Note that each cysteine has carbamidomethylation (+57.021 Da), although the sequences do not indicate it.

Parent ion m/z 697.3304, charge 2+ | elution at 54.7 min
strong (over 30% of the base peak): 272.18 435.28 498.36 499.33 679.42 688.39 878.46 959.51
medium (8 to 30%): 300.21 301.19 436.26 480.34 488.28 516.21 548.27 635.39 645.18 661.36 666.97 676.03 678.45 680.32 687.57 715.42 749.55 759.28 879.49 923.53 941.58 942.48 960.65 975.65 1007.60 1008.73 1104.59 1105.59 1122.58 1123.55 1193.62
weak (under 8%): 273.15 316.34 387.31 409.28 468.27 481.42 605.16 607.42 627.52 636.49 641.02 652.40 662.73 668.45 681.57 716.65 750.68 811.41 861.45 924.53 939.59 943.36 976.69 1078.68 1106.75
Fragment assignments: 272.18: y2, 387.31: b4, 435.28: y3, 436.26: y3 isotope, 488.28: a5, 498.36: b5-H2O, 499.33: b5-H2O isotope, 516.21: b5, 548.27: y4, 635.39: y5, 636.49: y5 isotope, 641.02: y11++, 645.18: b6, 688.39: precursor-H2O++, 749.55: y6, 750.68: y6 isotope, 759.28: b7, 861.45: y7-NH3, 878.46: y7, 879.49: y7 isotope, 942.48: b9-NH3, 943.36: b9-NH3 isotope, 959.51: b9, 960.65: b9 isotope, 1007.60: y8, 1008.73: y8 isotope, 1078.68: y9, 1104.59: b10-H2O, 1122.58: b10, 1123.55: b10 isotope, 1193.62: y10
Peptide candidates: {"LSDAEENSLYPR": "99%"}
Theoretical neutral mass: 1392.6521 Da; Error: -4.2 ppm; Matched intensity: 66%; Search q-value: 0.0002; From protein: Lipoprotein (MXAN_1981, Q1DAV7); Position in protein: 164-175; Organism: Myxococcus xanthus; Neutral mass: 1392.646 Da; Stretches of unproven order: P11-R12

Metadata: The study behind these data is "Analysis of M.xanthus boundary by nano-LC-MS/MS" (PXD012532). The biological material was derived from Myxococcus xanthus DK 1622. Colony cells at interaction zone scraped from CTT agar, sonicated in PBS, reduced/alkylated, filter desalted, trypsin in-solution digest, ZipTip C18; nano-LC C18 (Reprosil) 120 min gradient, LTQ Orbitrap Velos Pro, DDA top10 CID. Conditions of this sample: strain: DK1622; material: colony cells from interaction zone; medium: CTT agar (1.5%); pairing: wild type with wild type (non-boundary); genotype: wild type. Digested with trypsin. Tandem mass spectra were obtained on LTQ Orbitrap Velos by means of CID fragmentation. Low-resolution MS/MS; allow 0.5 m/z on fragment masses.